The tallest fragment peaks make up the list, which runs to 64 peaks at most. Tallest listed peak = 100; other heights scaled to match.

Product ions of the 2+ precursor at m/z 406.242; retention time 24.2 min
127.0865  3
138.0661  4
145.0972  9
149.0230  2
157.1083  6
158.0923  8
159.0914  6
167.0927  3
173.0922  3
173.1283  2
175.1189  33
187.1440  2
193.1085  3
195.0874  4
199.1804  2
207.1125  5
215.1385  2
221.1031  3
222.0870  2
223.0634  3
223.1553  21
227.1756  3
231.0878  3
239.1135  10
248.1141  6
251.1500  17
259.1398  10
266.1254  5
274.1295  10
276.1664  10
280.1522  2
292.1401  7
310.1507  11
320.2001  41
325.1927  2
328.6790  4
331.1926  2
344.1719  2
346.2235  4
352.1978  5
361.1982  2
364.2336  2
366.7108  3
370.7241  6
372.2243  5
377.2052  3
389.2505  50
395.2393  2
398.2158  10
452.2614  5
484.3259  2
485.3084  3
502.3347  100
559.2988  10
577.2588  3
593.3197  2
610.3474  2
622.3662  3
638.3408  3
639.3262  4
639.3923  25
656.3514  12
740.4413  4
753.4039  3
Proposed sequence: ATHLLTR (0.99)
Modified residues: none | Molecular formula: C35H62N12O10 | Theoretical neutral mass: 810.4712 Da | Bonds covered: 6 of 6 | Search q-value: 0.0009 | Observed mass: 810.469 Da | Order not fixed by the main ion series: none
Ion assignments:
145.0972 a2+
157.1083 y1-H2O+
158.0923 y1-NH3+
173.0922 b2+
175.1189 y1+
187.1440 internal-LT-CO
199.1804 internal-LL-CO
215.1385 internal-LT
221.1031 internal-TH-H2O
223.1553 internal-HL-CO
227.1756 internal-LL
239.1135 internal-TH
251.1500 internal-HL
259.1398 y2-NH3+
276.1664 y2+
292.1401 b3-H2O+
310.1507 b3+
320.2001 y5++
352.1978 internal-THL
364.2336 internal-HLL
370.7241 y6++
372.2243 y3-NH3+
389.2505 y3+
484.3259 y4-H2O+
485.3084 y4-NH3+
502.3347 y4+
622.3662 y5-NH3+
639.3923 y5+
740.4413 y6+

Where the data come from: enzyme=trypsin. These spectra were measured on Orbitrap Fusion.